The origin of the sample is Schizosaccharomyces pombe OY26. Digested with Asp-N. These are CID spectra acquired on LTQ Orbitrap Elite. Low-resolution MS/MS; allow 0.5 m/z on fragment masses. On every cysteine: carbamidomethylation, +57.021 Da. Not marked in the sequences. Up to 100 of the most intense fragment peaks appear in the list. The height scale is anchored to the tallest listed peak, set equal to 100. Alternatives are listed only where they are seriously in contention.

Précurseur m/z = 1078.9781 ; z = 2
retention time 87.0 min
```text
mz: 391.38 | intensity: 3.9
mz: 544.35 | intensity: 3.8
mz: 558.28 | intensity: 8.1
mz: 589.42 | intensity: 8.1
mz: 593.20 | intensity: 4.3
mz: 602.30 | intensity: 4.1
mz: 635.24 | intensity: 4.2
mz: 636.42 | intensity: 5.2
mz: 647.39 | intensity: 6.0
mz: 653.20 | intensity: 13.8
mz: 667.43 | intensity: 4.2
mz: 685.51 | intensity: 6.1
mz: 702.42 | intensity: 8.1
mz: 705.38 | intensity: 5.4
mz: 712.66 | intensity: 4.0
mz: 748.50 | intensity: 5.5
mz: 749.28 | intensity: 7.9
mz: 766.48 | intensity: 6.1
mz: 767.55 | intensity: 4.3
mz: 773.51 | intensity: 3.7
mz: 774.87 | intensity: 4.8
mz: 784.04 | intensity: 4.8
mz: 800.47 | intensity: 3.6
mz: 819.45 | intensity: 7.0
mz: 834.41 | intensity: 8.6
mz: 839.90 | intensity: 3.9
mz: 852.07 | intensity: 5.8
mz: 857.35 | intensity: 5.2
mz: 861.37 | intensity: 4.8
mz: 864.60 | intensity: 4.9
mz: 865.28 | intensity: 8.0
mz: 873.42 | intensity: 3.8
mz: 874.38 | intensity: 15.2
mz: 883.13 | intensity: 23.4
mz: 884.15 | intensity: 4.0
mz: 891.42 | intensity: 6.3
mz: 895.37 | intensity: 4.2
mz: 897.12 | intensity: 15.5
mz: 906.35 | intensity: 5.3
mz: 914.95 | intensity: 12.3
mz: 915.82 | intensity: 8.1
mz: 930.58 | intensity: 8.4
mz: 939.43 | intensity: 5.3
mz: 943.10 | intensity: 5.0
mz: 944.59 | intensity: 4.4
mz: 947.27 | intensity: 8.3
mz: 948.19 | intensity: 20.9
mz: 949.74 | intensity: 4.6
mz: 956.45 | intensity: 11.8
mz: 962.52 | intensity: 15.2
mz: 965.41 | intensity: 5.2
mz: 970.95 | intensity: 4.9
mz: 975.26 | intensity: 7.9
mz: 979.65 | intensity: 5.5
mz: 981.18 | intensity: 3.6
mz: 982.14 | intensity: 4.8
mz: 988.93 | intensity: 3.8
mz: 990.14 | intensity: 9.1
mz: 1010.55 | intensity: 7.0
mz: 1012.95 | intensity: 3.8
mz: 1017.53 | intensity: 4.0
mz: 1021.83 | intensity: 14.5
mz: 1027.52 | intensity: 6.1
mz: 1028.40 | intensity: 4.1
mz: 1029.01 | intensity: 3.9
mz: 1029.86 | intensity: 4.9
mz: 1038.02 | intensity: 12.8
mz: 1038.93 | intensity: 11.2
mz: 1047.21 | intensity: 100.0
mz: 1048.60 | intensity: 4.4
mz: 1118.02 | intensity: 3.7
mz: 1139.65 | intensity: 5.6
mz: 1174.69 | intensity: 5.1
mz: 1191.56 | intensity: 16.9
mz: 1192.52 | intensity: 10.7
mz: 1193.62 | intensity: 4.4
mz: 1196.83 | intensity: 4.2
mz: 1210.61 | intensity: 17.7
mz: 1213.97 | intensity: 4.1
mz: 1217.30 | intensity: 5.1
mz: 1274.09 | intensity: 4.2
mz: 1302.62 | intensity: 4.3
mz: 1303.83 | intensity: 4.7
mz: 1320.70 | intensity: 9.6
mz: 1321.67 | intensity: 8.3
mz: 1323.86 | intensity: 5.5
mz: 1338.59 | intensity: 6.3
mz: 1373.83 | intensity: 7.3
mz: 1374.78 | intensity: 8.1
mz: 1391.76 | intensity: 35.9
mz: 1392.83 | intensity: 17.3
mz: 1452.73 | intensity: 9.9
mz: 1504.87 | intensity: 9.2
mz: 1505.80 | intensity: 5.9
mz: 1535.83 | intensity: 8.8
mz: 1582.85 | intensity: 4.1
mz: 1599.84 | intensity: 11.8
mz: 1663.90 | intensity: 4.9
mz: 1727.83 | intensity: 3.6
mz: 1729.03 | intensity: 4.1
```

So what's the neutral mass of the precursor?
From (m/z − 1.00728) × 2 we get 2155.942 Da.

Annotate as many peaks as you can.
558.28 = y4; 705.38 = y5 +F; 1320.70 = y10; 1391.76 = y11 +A; 1504.87 = y12 +I; 874.38 = y14(2+) +NE; 948.19 = y15(2+) +F; 1021.83 = y16(2+) +M(ox); 653.20 = b5; 766.48 = b6 +I; 1338.59 = b11; 1452.73 = b12 +N; 1599.84 = b13 +F; 1727.83 = b14 +K; 914.95 = b15(2+) +T; 930.58 = y7-H2O; 1174.69 = y9-NH3; 1302.62 = y10-H2O; 1373.83 = y11-H2O; 1374.78 = y11-NH3; 635.24 = b5-H2O; 636.42 = b5-NH3; 748.50 = b6-H2O; 749.28 = b6-NH3; 1582.85 = b13-NH3; 1191.56 = y9 or b10-H2O; 1392.83 = y11 iso1; 1505.80 = y12 iso1; 1729.03 = b14 iso1

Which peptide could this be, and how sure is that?
  DM(ox)FNEIAEDKENFKTFY, probability 0.99